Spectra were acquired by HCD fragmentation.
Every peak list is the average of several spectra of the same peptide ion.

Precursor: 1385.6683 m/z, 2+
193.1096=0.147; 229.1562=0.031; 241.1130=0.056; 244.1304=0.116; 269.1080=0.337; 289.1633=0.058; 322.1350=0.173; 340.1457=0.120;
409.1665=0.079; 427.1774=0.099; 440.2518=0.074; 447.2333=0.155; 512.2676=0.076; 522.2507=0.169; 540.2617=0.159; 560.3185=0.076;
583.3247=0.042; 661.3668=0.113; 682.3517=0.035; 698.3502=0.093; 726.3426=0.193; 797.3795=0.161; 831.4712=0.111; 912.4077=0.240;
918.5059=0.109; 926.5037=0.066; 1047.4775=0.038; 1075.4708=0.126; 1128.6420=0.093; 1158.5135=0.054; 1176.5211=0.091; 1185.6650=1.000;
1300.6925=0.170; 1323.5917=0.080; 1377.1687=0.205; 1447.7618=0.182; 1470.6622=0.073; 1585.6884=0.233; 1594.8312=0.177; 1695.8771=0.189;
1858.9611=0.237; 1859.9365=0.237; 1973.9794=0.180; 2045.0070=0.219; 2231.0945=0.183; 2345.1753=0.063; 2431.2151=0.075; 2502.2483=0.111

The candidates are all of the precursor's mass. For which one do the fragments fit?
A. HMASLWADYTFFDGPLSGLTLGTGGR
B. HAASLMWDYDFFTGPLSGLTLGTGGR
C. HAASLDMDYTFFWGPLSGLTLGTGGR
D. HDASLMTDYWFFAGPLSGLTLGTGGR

Selected: A, HMASLWADYTFFDGPLSGLTLGTGGR.

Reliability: 0.99
Peak assignments:
a(2)	241.11
b(2)	269.11
y(3)	289.16
b(3)-H2O	322.14
b(3)	340.15
b(4)-H2O	409.17
b(4)	427.18
y(5)	447.23
a(5)	512.27
b(5)-H2O	522.25
b(5)	540.26
y(6)	560.32
y(7)	661.37
a(6)	698.35
b(6)	726.34
b(7)	797.38
y(9)	831.47
b(8)	912.41
y(10)	918.51
a(9)	1047.48
b(9)	1075.47
y(12)	1128.64
b(10)-H2O	1158.51
b(10)	1176.52
y(13)	1185.67
y(14)	1300.69
b(11)	1323.59
parent-NH3(2+)	1377.17
y(15)	1447.76
b(12)	1470.66
b(13)	1585.69
y(16)	1594.83
y(17)	1695.88
y(19)	1973.98
y(20)	2045.01
y(21)	2231.09
y(23)	2431.22
y(24)	2502.25